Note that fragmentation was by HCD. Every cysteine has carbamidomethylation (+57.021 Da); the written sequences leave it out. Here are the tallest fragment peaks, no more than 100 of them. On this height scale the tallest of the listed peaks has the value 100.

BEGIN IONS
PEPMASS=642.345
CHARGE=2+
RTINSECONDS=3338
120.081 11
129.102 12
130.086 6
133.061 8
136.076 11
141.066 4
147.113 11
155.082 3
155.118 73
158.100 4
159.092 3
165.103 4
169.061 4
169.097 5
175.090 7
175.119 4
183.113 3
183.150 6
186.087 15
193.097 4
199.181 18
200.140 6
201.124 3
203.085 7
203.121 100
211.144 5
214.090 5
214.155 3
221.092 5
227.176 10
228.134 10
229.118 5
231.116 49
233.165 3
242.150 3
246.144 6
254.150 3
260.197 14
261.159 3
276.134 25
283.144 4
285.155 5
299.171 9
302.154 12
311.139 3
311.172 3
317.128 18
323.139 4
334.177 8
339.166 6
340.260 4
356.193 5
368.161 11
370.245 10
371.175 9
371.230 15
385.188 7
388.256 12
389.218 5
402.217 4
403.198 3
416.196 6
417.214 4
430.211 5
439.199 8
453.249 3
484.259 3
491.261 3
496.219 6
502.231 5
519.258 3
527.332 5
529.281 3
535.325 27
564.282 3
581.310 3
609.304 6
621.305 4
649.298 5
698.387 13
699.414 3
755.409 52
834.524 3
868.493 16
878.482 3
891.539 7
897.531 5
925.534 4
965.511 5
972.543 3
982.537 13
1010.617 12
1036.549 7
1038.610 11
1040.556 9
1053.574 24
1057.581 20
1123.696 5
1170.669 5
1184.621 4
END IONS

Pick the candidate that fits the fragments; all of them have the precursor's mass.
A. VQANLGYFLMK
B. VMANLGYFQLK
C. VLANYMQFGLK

The answer is B, VMANLGYFQLK.

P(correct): 99%
Fragment assignments: 203.121 is a2 | 755.409 is y6 | 231.116 is b2 | 535.325 is y4 | 276.134 is internal FQ | 1053.574 is y9 | 317.128 is internal MAN | 868.493 is y7 | 371.230 is y3-NH3 | 186.087 is internal AN | 260.197 is y2 | 698.387 is y5 | 982.537 is y8 | 302.154 is b3 | 388.256 is y3 | 129.102 is y1-H2O | 147.113 is y1 | 368.161 is internal GYF | 120.081 is immonium F | 136.076 is immonium Y | 370.245 is y3-H2O | 228.134 is internal NL | 299.171 is internal ANL | 439.199 is internal YFQ | 334.177 is internal LGY | 175.090 is internal MA-CO | 203.085 is internal MA | 1036.549 is y9-NH3 | 130.086 is y1-NH3 | 200.140 is internal NL-CO | 416.196 is b4 | 496.219 is internal GYFQ | 356.193 is internal ANLG | 430.211 is internal MANL | 221.092 is internal GY | 965.511 is y8-NH3 | 285.155 is internal NLG | 389.218 is internal FQL | 1184.621 is y10 | 193.097 is internal GY-CO | 283.144 is internal YF-CO | 529.281 is b5 | 214.155 is internal QL-CO | 242.150 is internal QL | 311.139 is internal YF